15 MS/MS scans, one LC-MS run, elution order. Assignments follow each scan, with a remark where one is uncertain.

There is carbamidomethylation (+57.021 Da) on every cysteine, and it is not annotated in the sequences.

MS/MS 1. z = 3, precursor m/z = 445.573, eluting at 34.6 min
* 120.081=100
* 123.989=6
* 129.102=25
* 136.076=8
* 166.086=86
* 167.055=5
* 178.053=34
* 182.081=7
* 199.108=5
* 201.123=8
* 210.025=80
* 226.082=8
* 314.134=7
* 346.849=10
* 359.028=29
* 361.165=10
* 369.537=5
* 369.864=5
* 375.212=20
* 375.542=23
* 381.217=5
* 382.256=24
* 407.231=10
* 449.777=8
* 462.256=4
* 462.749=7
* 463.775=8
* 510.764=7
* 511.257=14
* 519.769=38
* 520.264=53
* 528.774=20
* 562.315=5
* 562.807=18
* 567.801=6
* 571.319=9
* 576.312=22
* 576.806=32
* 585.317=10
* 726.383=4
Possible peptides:
#1 QDKRSKPTDIF - weak
Labelled peaks: 120.081 -> F immonium | 166.086 -> y(1) | 199.108 -> internal PT | 226.082 -> b(2)-H2O | 314.134 -> internal PTD | 462.256 -> b(8)-H2O^2 | 462.749 -> b(8)-NH3^2 | 511.257 -> b(4)-NH3 | 519.769 -> b(9)-H2O^2 | 520.264 -> b(9)-NH3^2 | 528.774 -> b(9)^2 | 576.312 -> b(10)-H2O^2 | 576.806 -> b(10)-NH3^2 | 585.317 -> b(10)^2 | 726.383 -> b(6)-NH3

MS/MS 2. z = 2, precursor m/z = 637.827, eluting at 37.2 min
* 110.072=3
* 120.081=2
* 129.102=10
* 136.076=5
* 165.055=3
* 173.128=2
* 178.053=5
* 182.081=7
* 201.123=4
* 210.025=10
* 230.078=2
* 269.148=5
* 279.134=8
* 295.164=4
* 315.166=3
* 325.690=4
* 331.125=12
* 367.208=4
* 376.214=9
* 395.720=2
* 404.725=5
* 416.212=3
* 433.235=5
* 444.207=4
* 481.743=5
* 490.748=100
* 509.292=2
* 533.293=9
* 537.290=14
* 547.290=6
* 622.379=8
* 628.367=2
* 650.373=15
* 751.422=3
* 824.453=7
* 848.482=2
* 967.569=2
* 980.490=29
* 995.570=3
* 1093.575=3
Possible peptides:
#1 RVGSHITGGDIY - very strong
PTMs: none
Theoretical neutral mass: 1273.6415 Da
Share of listed intensity explained: 75%
Species: Homo sapiens
Order not fixed by the main ion series: R1-H5
Labelled peaks: 110.072 -> H immonium | 136.076 -> Y immonium | 182.081 -> y(1) | 230.078 -> internal GGD | 295.164 -> y(2) | 325.690 -> b(6)^2 | 331.125 -> internal TGGD | 367.208 -> b(7)-H2O^2 | 376.214 -> b(7)^2 | 395.720 -> b(8)-H2O^2 | 404.725 -> b(8)^2 | 433.235 -> b(9)^2 | 481.743 -> b(10)-H2O^2 | 490.748 -> b(10)^2 | 509.292 -> a(5) | 537.290 -> b(5) | 547.290 -> b(11)^2 | 622.379 -> a(6) | 650.373 -> b(6) | 751.422 -> b(7) | 980.490 -> b(10) | 1093.575 -> b(11)

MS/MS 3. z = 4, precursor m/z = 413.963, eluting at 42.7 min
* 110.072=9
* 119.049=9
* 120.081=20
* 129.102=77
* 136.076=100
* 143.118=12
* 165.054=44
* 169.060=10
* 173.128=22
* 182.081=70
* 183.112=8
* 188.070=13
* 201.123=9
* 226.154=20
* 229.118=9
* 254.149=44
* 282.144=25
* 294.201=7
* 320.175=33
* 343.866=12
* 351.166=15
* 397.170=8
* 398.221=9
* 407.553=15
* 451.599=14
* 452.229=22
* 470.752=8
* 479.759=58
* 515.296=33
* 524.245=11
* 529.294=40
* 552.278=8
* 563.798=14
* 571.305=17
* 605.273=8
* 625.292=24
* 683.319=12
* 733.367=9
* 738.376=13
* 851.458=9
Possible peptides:
#1 EGIDPKKTTMRDVY - strong
PTMs: none
Theoretical neutral mass: 1651.8240 Da
Share of listed intensity explained: 29%
Species: Homo sapiens
Order not fixed by the main ion series: E1-P5, K6-T9, R11-V13
Labelled peaks: 136.076 -> Y immonium | 169.060 -> b(2)-H2O | 182.081 -> y(1) | 282.144 -> b(3)-H2O | 397.170 -> b(4)-H2O | 552.278 -> y(4) | 571.305 -> y(9)^2 | 683.319 -> y(5) | 851.458 -> b(8)-H2O

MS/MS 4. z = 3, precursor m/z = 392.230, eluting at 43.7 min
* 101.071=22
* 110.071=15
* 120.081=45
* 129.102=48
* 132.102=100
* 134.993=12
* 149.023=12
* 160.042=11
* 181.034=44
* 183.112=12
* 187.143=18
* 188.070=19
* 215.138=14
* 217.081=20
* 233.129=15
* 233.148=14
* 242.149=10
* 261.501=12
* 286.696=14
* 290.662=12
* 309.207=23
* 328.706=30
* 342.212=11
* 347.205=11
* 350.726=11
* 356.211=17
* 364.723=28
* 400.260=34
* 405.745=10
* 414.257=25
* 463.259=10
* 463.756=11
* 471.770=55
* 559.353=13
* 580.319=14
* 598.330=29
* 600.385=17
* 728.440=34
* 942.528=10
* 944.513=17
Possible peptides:
#1 RKTTLQVDTL - very strong
PTMs: none
Theoretical neutral mass: 1173.6717 Da
Share of listed intensity explained: 42%
Species: Homo sapiens
Order not fixed by the main ion series: R1-L5
Labelled peaks: 101.071 -> Q immonium | 132.102 -> y(1) | 215.138 -> y(2)-H2O | 233.148 -> y(2) | 356.211 -> b(6)-NH3^2 | 364.723 -> b(6)^2 | 405.745 -> b(7)-NH3^2 | 414.257 -> b(7)^2 | 463.259 -> b(8)-NH3^2 | 463.756 -> b(8)-NH3^2 isotope | 471.770 -> b(8)^2 | 600.385 -> b(5) | 728.440 -> b(6) | 942.528 -> b(8)

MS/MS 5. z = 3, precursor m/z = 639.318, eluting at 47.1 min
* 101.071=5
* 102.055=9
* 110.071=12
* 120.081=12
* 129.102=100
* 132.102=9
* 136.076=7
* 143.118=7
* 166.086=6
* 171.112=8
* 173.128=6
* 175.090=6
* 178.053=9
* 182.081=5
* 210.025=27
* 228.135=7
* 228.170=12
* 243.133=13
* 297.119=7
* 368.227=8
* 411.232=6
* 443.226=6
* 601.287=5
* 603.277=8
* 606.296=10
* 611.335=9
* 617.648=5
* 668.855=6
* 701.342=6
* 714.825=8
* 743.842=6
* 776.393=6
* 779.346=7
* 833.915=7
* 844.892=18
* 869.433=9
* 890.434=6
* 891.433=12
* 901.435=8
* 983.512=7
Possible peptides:
#1 VKAMDDSSVTEHQKVEL - strong
PTMs: none
Theoretical neutral mass: 1914.9357 Da
Share of listed intensity explained: 24%
Species: Homo sapiens
Order not fixed by the main ion series: A3-V9, T10-Q13, K14-E16
Labelled peaks: 101.071 -> Q immonium | 102.055 -> E immonium | 110.071 -> H immonium | 132.102 -> y(1) | 228.170 -> b(2) | 243.133 -> y(2)-H2O | 606.296 -> y(16)^3 | 714.825 -> b(13)^2 | 844.892 -> y(15)^2 | 983.512 -> y(8)

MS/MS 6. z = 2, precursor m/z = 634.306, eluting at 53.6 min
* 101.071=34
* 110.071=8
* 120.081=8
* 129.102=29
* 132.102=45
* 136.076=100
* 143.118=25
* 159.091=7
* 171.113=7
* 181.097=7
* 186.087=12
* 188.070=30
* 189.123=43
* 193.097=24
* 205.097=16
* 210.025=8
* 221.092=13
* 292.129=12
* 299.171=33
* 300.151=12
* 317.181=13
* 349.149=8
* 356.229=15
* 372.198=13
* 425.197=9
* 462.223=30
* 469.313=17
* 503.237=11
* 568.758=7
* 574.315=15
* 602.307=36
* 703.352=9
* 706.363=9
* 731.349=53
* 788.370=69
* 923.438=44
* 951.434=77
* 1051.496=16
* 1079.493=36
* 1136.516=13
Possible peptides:
#1 SQRMVEGYQGL - very strong
PTMs: none
Theoretical neutral mass: 1266.6027 Da
Share of listed intensity explained: 77%
Species: Homo sapiens
Order not fixed by the main ion series: S1-R3
Labelled peaks: 101.071 -> Q immonium | 132.102 -> y(1) | 136.076 -> Y immonium | 171.113 -> y(2)-H2O | 186.087 -> internal QG | 189.123 -> y(2) | 193.097 -> internal GY-CO | 221.092 -> internal GY | 292.129 -> internal YQ | 299.171 -> y(3)-H2O | 300.151 -> y(3)-NH3 | 317.181 -> y(3) | 349.149 -> internal GYQ | 372.198 -> b(3) | 503.237 -> b(4) | 568.758 -> b(10)^2 | 574.315 -> a(5) | 602.307 -> b(5) | 703.352 -> a(6) | 731.349 -> b(6) | 788.370 -> b(7) | 923.438 -> a(8) | 951.434 -> b(8) | 1051.496 -> a(9) | 1079.493 -> b(9) | 1136.516 -> b(10)

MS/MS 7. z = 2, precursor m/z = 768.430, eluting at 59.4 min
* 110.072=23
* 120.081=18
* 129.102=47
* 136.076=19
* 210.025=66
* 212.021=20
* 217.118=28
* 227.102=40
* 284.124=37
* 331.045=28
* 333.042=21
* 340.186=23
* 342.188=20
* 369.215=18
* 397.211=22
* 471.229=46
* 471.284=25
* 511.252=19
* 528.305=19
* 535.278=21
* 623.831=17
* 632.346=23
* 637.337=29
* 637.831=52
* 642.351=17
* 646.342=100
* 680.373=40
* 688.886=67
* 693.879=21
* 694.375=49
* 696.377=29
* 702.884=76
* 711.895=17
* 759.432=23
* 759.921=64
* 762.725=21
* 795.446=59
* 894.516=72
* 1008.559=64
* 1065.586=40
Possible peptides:
#1 NAREPKVVNGPEIL - very strong
PTMs: none
Theoretical neutral mass: 1534.8467 Da
Share of listed intensity explained: 64%
Species: Homo sapiens
Order not fixed by the main ion series: N1-R3, P5-K6, P11-E12
Labelled peaks: 227.102 -> internal EP | 284.124 -> internal GPE | 340.186 -> internal PEI | 342.188 -> b(3) | 397.211 -> internal GPEI | 471.229 -> b(4) | 471.284 -> y(4) | 528.305 -> y(5) | 637.337 -> b(12)-H2O^2 | 637.831 -> b(12)-NH3^2 | 642.351 -> y(6) | 646.342 -> b(12)^2 | 693.879 -> b(13)-H2O^2 | 694.375 -> b(13)-NH3^2 | 696.377 -> b(6) | 702.884 -> b(13)^2 | 759.432 -> p-H2O^2 | 759.921 -> p-NH3^2 | 795.446 -> b(7) | 894.516 -> b(8) | 1008.559 -> b(9) | 1065.586 -> b(10)

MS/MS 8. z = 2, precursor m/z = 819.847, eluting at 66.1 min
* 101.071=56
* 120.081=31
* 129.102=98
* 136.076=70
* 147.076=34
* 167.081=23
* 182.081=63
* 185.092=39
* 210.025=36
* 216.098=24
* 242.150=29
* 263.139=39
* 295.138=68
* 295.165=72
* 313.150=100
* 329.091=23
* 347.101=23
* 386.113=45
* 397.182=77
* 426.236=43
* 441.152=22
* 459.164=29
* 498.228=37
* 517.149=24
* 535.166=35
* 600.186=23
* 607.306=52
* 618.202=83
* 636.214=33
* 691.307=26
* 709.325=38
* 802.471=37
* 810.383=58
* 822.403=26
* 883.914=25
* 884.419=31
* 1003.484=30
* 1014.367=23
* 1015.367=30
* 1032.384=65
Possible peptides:
#1 EGCGMTPNANPSQIY - strong
PTMs: only the fixed ones
Theoretical neutral mass: 1637.6814 Da
Share of listed intensity explained: 59%
Species: Homo sapiens
Order not fixed by the main ion series: E1-C3, G4-M5, P7-N10, P11-Q13
Labelled peaks: 101.071 -> Q immonium | 136.076 -> Y immonium | 182.081 -> y(1) | 295.138 -> internal TPN-H2O | 295.165 -> y(2) | 313.150 -> internal TPN | 329.091 -> b(3)-H2O | 347.101 -> b(3) | 386.113 -> b(4)-H2O | 397.182 -> internal PNAN | 426.236 -> internal PSQI | 517.149 -> b(5)-H2O | 535.166 -> b(5) | 607.306 -> y(5) | 618.202 -> b(6)-H2O | 636.214 -> b(6) | 1003.484 -> y(9) | 1014.367 -> b(10)-H2O | 1015.367 -> b(10)-NH3 | 1032.384 -> b(10)

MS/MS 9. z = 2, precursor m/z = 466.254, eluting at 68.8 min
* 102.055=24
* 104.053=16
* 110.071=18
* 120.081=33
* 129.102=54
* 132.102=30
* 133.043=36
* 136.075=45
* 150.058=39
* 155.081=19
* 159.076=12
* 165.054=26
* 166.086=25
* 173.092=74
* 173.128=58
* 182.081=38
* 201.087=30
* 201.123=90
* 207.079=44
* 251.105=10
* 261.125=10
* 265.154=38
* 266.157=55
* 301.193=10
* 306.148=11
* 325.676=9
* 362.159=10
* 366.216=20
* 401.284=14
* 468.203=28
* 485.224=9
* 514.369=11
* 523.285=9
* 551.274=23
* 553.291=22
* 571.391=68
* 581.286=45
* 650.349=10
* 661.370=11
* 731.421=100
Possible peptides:
#1 AECGLRIL - very strong
PTMs: only the fixed ones
Theoretical neutral mass: 930.4957 Da
Share of listed intensity explained: 33%
Species: Homo sapiens
Order not fixed by the main ion series: A1-E2, R6-I7
Labelled peaks: 102.055 -> E immonium | 132.102 -> y(1) | 133.043 -> C(cam) immonium | 173.092 -> a(2) | 201.087 -> b(2) | 366.216 -> y(6)^2 | 401.284 -> y(3) | 514.369 -> y(4) | 571.391 -> y(5) | 731.421 -> y(6)

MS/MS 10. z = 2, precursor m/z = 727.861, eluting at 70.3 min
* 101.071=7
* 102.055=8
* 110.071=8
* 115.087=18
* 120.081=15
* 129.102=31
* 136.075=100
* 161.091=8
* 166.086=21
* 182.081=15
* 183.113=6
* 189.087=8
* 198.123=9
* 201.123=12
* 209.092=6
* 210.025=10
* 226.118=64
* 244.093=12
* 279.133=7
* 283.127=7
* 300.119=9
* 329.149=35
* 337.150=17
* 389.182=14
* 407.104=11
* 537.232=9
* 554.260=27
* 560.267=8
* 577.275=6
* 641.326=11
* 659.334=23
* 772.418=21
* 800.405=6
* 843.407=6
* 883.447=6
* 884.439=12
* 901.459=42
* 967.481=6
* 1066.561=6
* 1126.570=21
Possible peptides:
#1 TSENKVIEPQYF - very strong
PTMs: none
Theoretical neutral mass: 1453.7089 Da
Share of listed intensity explained: 73%
Species: Homo sapiens
Order not fixed by the main ion series: T1-S2, E3-K5, P9-Q10
Labelled peaks: 101.071 -> Q immonium | 102.055 -> E immonium | 120.081 -> F immonium | 136.075 -> Y immonium | 161.091 -> a(2) | 166.086 -> y(1) | 189.087 -> b(2) | 198.123 -> internal PQ-CO | 226.118 -> internal PQ | 244.093 -> internal EN | 300.119 -> b(3)-H2O | 329.149 -> y(2) | 389.182 -> internal PQY | 537.232 -> y(4)-NH3 | 554.260 -> y(4) | 560.267 -> b(5) | 641.326 -> b(6)-H2O | 659.334 -> b(6) | 772.418 -> b(7) | 883.447 -> b(8)-H2O | 884.439 -> b(8)-NH3 | 901.459 -> b(8) | 1126.570 -> b(10)

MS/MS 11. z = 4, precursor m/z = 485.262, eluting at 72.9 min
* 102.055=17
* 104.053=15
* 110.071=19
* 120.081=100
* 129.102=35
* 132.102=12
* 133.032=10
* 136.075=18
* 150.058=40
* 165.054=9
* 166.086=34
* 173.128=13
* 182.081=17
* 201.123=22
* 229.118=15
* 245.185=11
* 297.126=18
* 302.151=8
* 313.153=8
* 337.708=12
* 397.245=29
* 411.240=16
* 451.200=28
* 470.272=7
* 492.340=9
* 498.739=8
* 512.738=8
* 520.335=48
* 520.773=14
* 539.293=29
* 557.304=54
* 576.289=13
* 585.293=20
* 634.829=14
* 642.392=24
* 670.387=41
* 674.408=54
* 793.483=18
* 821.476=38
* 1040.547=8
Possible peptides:
#1 ERALSIVESEQDKAHIL - strong
PTMs: none
Theoretical neutral mass: 1937.0218 Da
Share of listed intensity explained: 30%
Species: Homo sapiens
Order not fixed by the main ion series: E1-L4, S9-H15
Labelled peaks: 102.055 -> a(1) | 110.071 -> H immonium | 132.102 -> y(1) | 245.185 -> y(2) | 470.272 -> b(4) | 520.773 -> y(9)^2 | 539.293 -> b(5)-H2O | 557.304 -> b(5) | 576.289 -> y(10)-H2O^2 | 585.293 -> y(10)^2 | 634.829 -> y(11)^2 | 642.392 -> a(6) | 670.387 -> b(6)

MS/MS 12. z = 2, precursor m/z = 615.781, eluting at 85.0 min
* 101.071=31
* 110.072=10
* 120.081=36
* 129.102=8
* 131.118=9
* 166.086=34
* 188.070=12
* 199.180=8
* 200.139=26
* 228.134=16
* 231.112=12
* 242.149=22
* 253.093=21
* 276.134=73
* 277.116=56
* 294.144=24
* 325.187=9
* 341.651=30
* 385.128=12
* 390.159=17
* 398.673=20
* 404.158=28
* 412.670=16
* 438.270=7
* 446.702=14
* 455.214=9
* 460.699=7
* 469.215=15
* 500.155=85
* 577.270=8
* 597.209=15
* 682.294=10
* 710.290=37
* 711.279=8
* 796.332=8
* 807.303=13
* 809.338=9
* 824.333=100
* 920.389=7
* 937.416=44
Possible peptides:
#1 SCHDPINIQF - very strong
PTMs: only the fixed ones
Theoretical neutral mass: 1229.5499 Da
Share of listed intensity explained: 81%
Species: Homo sapiens
Order not fixed by the main ion series: S1-H3
Labelled peaks: 101.071 -> Q immonium | 110.072 -> H immonium | 120.081 -> F immonium | 166.086 -> y(1) | 200.139 -> internal IN-CO | 228.134 -> internal IN | 242.149 -> internal IQ | 253.093 -> internal HD | 276.134 -> y(2)-H2O | 277.116 -> y(2)-NH3 | 294.144 -> y(2) | 325.187 -> internal PIN | 385.128 -> b(3) | 404.158 -> b(7)-NH3^2 | 412.670 -> b(7)^2 | 438.270 -> internal PINI | 460.699 -> b(8)-NH3^2 | 469.215 -> b(8)^2 | 500.155 -> b(4) | 597.209 -> b(5) | 682.294 -> a(6) | 710.290 -> b(6) | 807.303 -> b(7)-NH3 | 824.333 -> b(7) | 920.389 -> b(8)-NH3 | 937.416 -> b(8)

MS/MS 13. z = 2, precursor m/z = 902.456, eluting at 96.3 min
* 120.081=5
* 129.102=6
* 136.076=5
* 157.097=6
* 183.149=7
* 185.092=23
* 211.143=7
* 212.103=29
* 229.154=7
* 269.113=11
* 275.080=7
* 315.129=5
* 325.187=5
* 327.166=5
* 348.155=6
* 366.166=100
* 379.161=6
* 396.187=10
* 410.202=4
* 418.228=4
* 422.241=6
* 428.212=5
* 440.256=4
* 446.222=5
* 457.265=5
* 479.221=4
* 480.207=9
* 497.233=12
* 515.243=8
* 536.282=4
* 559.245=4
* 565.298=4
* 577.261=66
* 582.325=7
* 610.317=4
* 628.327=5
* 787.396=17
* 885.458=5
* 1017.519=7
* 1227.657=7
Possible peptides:
#1 STSGLSISGLNPLPNPSY - strong
PTMs: none
Theoretical neutral mass: 1802.9050 Da
Share of listed intensity explained: 81%
Species: Homo sapiens
Order not fixed by the main ion series: S1-L5, S6-N11, P12-L13, S17-Y18
Labelled peaks: 136.076 -> Y immonium | 157.097 -> internal PS-CO | 183.149 -> internal PL-CO | 185.092 -> internal PS | 211.143 -> internal PL | 212.103 -> internal NP | 269.113 -> y(2) | 315.129 -> b(4)-H2O | 325.187 -> internal LNP | 348.155 -> y(3)-H2O | 366.166 -> y(3) | 396.187 -> internal PNPS | 418.228 -> a(5) | 422.241 -> internal NPLP | 428.212 -> b(5)-H2O | 446.222 -> b(5) | 480.207 -> y(4) | 515.243 -> b(6)-H2O | 559.245 -> y(5)-H2O | 577.261 -> y(5) | 628.327 -> b(7)-H2O | 787.396 -> y(7) | 885.458 -> b(10)-H2O | 1017.519 -> b(11) | 1227.657 -> b(13)

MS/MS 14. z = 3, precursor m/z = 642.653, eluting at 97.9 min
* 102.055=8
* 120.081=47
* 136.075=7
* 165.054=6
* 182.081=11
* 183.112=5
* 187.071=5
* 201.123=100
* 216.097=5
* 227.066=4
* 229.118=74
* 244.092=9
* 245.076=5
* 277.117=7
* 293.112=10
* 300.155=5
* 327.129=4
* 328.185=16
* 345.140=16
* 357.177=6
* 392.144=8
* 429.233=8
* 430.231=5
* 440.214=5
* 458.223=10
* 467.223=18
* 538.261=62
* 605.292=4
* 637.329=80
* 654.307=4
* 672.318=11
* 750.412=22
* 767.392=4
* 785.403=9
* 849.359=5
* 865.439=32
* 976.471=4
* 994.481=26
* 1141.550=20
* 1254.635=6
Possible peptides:
#1 DLVTGGELFEDIVAREY - very strong
PTMs: none
Theoretical neutral mass: 1924.9418 Da
Share of listed intensity explained: 94%
Order not fixed by the main ion series: D1-L2, G5-E7, R15-E16
Labelled peaks: 102.055 -> E immonium | 120.081 -> F immonium | 136.075 -> Y immonium | 182.081 -> y(1) | 187.071 -> internal GE | 201.123 -> a(2) | 216.097 -> internal TGG | 227.066 -> internal ED-H2O | 229.118 -> b(2) | 244.092 -> internal GGE | 245.076 -> internal ED | 277.117 -> internal FE | 293.112 -> y(2)-H2O | 300.155 -> internal GEL | 328.185 -> b(3) | 345.140 -> internal TGGE | 357.177 -> internal GGEL | 392.144 -> internal FED | 429.233 -> b(4) | 467.223 -> y(3) | 538.261 -> y(4) | 637.329 -> y(5) | 654.307 -> b(7)-H2O | 672.318 -> b(7) | 750.412 -> y(6) | 767.392 -> b(8)-H2O | 785.403 -> b(8) | 865.439 -> y(7) | 976.471 -> y(8)-H2O | 994.481 -> y(8) | 1141.550 -> y(9) | 1254.635 -> y(10)

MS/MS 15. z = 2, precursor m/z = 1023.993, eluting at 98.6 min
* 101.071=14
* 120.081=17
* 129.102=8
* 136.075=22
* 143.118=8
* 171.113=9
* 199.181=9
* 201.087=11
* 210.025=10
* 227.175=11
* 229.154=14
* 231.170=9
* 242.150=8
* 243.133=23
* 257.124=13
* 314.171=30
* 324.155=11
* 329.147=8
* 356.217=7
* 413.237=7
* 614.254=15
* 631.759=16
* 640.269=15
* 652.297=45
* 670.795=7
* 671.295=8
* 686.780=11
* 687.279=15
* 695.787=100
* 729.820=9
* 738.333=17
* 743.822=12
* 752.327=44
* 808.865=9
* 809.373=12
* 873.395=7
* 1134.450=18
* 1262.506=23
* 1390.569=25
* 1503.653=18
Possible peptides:
#1 YSEADASHCIQQILEAVL - strong
PTMs: only the fixed ones
Theoretical neutral mass: 2045.9728 Da
Share of listed intensity explained: 73%
Order not fixed by the main ion series: Y1-I10, V17-L18
Labelled peaks: 101.071 -> Q immonium | 136.075 -> Y immonium | 143.118 -> internal AV-CO | 171.113 -> internal AV | 199.181 -> internal IL-CO | 201.087 -> internal EA | 227.175 -> internal IL | 231.170 -> y(2) | 242.150 -> internal IQ | 243.133 -> internal LE | 257.124 -> internal QQ | 314.171 -> internal LEA | 356.217 -> internal ILE | 413.237 -> y(4)-H2O | 631.759 -> b(11)^2 | 686.780 -> b(12)-H2O^2 | 687.279 -> b(12)-NH3^2 | 695.787 -> b(12)^2 | 743.822 -> b(13)-NH3^2 | 752.327 -> b(13)^2 | 808.865 -> b(14)^2 | 809.373 -> b(14)^2 isotope | 873.395 -> b(15)^2 | 1134.450 -> b(10) | 1262.506 -> b(11) | 1390.569 -> b(12) | 1503.653 -> b(13)

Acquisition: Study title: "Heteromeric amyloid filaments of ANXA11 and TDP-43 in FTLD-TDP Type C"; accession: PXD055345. This one is from Homo sapiens. Sample conditions: material: prefrontal cortex, sarkosyl-insoluble filament extract; clinical group: FTLD-TDP type C; extract: sarkosyl-insoluble, chymotrypsin digest; fraction: 2. The peptides come from proteins digested with chymotrypsin. Peptides were fragmented with HCD and the spectra were recorded on Q Exactive Plus.